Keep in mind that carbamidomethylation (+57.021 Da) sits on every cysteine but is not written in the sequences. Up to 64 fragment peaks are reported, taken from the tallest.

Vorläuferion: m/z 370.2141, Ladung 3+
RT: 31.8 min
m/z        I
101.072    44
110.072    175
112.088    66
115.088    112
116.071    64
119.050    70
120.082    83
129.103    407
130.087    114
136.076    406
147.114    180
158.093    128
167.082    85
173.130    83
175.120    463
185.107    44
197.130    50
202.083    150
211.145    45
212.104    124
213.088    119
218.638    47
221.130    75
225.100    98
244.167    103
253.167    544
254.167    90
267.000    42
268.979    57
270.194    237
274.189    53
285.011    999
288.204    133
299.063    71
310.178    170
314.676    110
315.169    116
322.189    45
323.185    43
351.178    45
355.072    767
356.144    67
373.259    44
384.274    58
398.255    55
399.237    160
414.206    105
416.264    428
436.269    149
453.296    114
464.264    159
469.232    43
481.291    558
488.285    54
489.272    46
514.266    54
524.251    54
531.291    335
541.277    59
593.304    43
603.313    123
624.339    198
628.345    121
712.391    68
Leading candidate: LRPNPDQIR (prob. 99%)
Modified residues: none; Molecular formula: C47H81N17O14; Monoisotopic mass: 1107.6149 Da; Bond coverage: 6 of 8; Source protein: Large ribosomal subunit protein uL2m (CAALFM_C300450CA, Q5A7P6)
Annotation: {"b(4)+": 481.291, "b(2)-NH3+": 253.167, "y(1)+": 175.120, "y(3)+": 416.264, "y(4)+": 531.291, "b(2)+": 270.194, "y(3)-NH3+": 399.237, "b(4)-NH3+": 464.264, "y(2)+": 288.204, "y(1)-NH3+": 158.093, "y(5)+": 628.345, "a(4)+": 453.296, "y(5)++": 314.676, "immonium R-NH3": 112.088, "y(3)-H2O+": 398.255, "y(4)-NH3+": 514.266, "y(8)-H2O++": 489.272, "immonium Q": 101.072}

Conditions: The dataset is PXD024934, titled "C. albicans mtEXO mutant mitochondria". The sample was prepared from Candida albicans. Conditions of this sample: material: isolated mitochondria; extract: FASP trypsin digest. Digest: trypsin. Fragmentation by HCD; spectra measured on LTQ Orbitrap Elite.